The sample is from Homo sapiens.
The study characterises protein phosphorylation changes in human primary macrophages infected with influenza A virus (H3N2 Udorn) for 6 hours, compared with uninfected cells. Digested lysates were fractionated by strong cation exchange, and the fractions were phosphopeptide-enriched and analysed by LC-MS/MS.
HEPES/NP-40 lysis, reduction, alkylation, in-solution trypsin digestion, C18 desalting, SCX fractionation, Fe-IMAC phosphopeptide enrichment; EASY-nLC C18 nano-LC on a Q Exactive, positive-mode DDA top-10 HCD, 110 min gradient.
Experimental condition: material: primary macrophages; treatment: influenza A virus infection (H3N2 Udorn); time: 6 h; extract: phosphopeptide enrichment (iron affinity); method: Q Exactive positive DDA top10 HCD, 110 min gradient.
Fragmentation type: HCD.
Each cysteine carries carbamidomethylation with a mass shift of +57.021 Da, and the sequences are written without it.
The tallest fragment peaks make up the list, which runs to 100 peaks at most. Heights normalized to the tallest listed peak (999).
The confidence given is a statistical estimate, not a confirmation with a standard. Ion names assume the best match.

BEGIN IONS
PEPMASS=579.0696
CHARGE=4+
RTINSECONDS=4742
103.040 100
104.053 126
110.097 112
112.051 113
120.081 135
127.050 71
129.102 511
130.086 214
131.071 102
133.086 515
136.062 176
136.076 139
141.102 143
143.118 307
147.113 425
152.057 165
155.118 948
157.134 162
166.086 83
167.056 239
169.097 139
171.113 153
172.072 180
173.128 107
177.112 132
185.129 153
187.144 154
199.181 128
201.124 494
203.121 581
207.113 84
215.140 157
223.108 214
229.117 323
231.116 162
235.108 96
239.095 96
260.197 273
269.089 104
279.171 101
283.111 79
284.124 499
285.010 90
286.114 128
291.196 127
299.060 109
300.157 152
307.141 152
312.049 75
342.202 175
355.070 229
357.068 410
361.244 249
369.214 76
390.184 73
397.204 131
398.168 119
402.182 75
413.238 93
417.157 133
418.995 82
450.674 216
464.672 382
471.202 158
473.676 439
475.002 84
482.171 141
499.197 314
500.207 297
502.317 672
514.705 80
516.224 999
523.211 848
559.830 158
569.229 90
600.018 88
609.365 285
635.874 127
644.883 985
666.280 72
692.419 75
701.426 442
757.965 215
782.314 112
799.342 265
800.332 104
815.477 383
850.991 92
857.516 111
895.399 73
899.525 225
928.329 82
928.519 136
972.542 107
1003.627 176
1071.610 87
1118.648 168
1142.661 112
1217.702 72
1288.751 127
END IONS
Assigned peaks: 147.113 is y1 | 260.197 is y2 | 361.244 is y3 | 1003.627 is y9 | 502.317 is y9(2+) | 1118.648 is y10 | 559.830 is y10(2+) | 609.365 is y11(2+) | 1288.751 is y12 | 644.883 is y12(2+) | 701.426 is y13(2+) | 757.965 is y14(2+) | 815.477 is y15(2+) | 850.991 is y16(2+) | 899.525 is y17(2+) | 600.018 is y17(3+) | 231.116 is b2 | 402.182 is b4 | 516.224 is b5 | 799.342 is b8 | 129.102 is y1-H2O | 130.086 is y1-NH3 | 635.874 is y12-H2O(2+) | 692.419 is y13-H2O(2+) | 499.197 is b5-NH3 | 782.314 is b8-NH3 | 895.399 is b9-NH3 | 203.121 is a2 | 284.124 is internal-PAD | 286.114 is internal-GNN | 300.157 is internal-ADL | 342.202 is internal-DLL | 398.168 is internal-NPAD | 413.238 is internal-ADLL | 417.157 is internal-MGNN | 104.053 is imm M
Proposed sequence: VMGNNPADLLAVDSRTGKLTLK
Est. probability: 0.99
Mods: none; Formula: C99H173N29O32S; Calculated mass: 2312.2522 Da; Precursor error: -1.3 ppm; Explained intensity: 46%; Taxon: Homo sapiens; Stretches of unproven order: V1-M2, G3-N4, S14-L19